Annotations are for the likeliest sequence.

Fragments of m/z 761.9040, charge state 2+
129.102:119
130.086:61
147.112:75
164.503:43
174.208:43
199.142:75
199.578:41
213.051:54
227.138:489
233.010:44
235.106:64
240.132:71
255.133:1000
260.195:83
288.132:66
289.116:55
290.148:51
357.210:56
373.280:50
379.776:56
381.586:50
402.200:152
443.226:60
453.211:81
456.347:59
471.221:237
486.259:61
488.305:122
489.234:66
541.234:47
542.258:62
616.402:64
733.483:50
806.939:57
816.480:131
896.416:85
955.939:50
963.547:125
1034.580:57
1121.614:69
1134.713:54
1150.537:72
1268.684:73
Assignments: y1-H2O (129.10), y1-NH3 (130.09), y1 (147.11), a2 (227.14), int. FS (235.11), b2 (255.13), y2 (260.20), int. AFA (290.15), int. KDL (357.21), y3 (373.28), b3 (402.20), int. FSAF (453.21), b4-H2O (471.22), y4 (488.31), b4 (489.23), b5-H2O (542.26), y5 (616.40), y7 (816.48), y8 (963.55), y9 (1034.58), y10 (1121.61), b10 (1150.54), y11 (1268.68)
First choice: (+26.02)-IDFSAFAEKDLLK (0.90)
Error: -9.5 ppm | Share of listed intensity explained: 75% | Backbone bonds with an ion: 10 of 12 | Protein match: Phosphoribosylformylglycinamidine synthase (purL, A5FAQ1) | Organism: Flavobacterium johnsoniae

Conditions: The sample was sourced from Flavobacterium johnsoniae UW101. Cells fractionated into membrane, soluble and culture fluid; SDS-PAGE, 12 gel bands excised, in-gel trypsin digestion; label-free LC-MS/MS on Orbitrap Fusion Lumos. Enzymatic digestion was performed using trypsin. The spectra were recorded on Orbitrap Fusion Lumos.